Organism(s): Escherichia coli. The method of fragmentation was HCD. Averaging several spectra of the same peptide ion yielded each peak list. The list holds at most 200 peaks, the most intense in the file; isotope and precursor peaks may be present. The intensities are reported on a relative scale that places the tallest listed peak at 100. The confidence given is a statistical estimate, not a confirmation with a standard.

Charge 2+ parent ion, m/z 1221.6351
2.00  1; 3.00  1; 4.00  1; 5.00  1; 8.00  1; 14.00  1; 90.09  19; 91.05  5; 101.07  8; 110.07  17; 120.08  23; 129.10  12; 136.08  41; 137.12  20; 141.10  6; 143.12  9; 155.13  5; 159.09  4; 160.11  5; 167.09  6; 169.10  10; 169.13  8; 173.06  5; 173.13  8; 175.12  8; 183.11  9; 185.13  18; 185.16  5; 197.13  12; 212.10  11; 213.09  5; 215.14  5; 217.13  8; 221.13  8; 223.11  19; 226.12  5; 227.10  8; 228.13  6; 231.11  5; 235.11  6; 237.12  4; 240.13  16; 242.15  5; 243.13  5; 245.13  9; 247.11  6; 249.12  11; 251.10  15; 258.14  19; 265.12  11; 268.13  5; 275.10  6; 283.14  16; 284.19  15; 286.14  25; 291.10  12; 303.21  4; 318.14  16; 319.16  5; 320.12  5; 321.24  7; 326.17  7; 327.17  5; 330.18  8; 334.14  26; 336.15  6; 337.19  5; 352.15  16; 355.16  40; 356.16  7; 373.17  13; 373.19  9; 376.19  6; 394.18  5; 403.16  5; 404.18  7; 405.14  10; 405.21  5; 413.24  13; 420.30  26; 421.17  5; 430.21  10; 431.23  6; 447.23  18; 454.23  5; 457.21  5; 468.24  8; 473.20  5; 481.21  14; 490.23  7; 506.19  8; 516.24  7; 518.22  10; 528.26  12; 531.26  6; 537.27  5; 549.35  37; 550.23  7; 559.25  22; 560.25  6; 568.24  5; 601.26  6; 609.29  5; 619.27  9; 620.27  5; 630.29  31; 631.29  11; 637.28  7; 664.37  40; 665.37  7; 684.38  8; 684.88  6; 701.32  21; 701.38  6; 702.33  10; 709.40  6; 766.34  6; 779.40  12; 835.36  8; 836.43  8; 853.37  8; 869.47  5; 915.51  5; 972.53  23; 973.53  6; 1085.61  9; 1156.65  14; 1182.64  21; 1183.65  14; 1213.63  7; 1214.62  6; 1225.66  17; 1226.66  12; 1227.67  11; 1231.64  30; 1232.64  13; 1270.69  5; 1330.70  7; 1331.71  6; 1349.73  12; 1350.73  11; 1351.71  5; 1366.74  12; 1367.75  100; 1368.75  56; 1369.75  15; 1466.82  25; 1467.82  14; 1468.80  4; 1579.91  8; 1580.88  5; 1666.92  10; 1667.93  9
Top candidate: DGISYTFSIVPNALGK[Label:13C(6)15N(2)]DDEVR[Label:13C(6)15N(4)]K [possible]
Matched peaks: 173.06 = b2, 286.14 = b3, 373.17 = b4, 637.28 = b6, 836.43 = b16^2, 129.10 = y1-H2O, 268.13 = b3-H2O, 355.16 = b4-H2O, 518.22 = b5-H2O, 619.27 = b6-H2O, 766.34 = b7-H2O, 853.37 = b8-H2O, 258.14 = a3, 609.29 = a6, 120.08 = imm. F, 136.08 = imm. Y, 356.16 = b4-H2O+i, 620.27 = b6-H2O+i